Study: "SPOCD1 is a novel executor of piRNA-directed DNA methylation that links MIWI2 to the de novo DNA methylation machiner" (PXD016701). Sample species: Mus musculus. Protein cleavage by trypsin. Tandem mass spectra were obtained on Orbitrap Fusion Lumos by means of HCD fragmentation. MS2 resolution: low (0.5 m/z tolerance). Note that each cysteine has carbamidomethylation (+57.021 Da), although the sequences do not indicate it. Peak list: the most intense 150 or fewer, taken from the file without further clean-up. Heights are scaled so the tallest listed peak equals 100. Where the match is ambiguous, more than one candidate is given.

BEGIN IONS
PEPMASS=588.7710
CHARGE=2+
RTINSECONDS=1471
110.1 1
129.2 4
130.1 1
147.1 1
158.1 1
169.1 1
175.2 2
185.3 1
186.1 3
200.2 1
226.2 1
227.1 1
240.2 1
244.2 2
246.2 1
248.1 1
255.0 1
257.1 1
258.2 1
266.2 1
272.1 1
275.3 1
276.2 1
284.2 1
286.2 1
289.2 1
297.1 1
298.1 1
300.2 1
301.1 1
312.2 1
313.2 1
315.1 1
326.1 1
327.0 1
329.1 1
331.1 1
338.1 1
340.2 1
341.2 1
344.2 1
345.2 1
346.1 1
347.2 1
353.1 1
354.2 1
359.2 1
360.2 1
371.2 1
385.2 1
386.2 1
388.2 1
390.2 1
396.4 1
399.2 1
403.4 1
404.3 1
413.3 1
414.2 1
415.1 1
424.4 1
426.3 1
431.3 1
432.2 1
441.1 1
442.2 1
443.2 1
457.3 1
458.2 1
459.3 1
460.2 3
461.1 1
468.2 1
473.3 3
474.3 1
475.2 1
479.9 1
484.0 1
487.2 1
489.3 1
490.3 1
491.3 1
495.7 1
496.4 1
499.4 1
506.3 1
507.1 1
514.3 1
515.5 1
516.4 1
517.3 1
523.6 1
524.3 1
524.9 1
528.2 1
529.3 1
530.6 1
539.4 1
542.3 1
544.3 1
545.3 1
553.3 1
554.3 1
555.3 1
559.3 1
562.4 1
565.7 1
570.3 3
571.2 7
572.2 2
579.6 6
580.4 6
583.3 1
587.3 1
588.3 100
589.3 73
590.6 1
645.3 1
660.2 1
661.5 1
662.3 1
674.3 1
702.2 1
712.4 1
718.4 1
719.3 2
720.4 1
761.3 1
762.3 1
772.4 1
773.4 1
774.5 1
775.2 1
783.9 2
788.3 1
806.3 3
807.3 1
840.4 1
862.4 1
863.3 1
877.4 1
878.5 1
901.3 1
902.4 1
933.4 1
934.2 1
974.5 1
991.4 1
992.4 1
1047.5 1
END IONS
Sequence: GQNASGGNTGSAR
Probability correct: 99%
Elemental formula: C43H73N19O20
Calculated monoisotopic mass: 1175.5279 Da
Ion assignments:
b2-NH3 169.1
y1 175.2
b2 186.1
y2 246.2
a3 272.1
b3 300.2
y3-H2O 315.1
b4-H2O 353.1
b4 371.2
y4 390.2
b5-NH3 441.1
b5 458.2
y5 491.3
precursor-H2O²⁺ 579.6
y7-NH3 645.3
y7 662.3
y8 719.3
y8 M+1 720.4
y9-H2O 788.3
y9 806.3
y9 M+1 807.3
y10 877.4
y10 M+1 878.5
y11 991.4
y11 M+1 992.4